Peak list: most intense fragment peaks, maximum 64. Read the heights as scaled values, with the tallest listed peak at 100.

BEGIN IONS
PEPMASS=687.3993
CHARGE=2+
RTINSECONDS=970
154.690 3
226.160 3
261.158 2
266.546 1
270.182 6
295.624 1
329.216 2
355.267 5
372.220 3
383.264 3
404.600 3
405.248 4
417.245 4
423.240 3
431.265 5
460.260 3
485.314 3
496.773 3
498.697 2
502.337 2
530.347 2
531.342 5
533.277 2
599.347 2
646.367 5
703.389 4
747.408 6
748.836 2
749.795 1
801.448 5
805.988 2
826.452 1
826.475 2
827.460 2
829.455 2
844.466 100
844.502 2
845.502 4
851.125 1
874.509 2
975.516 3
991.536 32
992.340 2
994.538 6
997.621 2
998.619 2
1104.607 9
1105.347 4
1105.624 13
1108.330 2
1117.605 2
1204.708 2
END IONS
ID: VAVLFPTLRPGGF
Probability correct: 0.99
Modifications: none
Theoretical neutral mass: 1372.7867 Da
Precursor error: -1.9 ppm
Bond coverage: 7 of 12
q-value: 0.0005
Protein match: Sequestosome-1 (Sqstm1, Q64337)
Taxon: Mus musculus
Observed mass: 1372.784 Da
Specificity: one end was not made by the enzyme
Order taken from the database: V1-V3, P10-F13
Ion assignments: [(844.466, "y8"), (991.536, "y9"), (1104.607, "y10"), (747.408, "y7"), (270.182, "b3"), (646.367, "y6"), (431.265, "internal-AVLF"), (355.267, "a4"), (383.264, "b4"), (998.619, "b9 isotope"), (261.158, "internal-LF"), (997.621, "b9"), (533.277, "y5"), (826.452, "y8-H2O")]

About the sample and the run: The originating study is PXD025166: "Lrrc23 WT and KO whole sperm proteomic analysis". Origin (species): Mus musculus. Recorded for this sample: material: sperm; genotype: Lrrc23 knockout; extract: urea lysate, trypsin digest. Proteins were cut into peptides with trypsin. Which instrument? timsTOF Pro.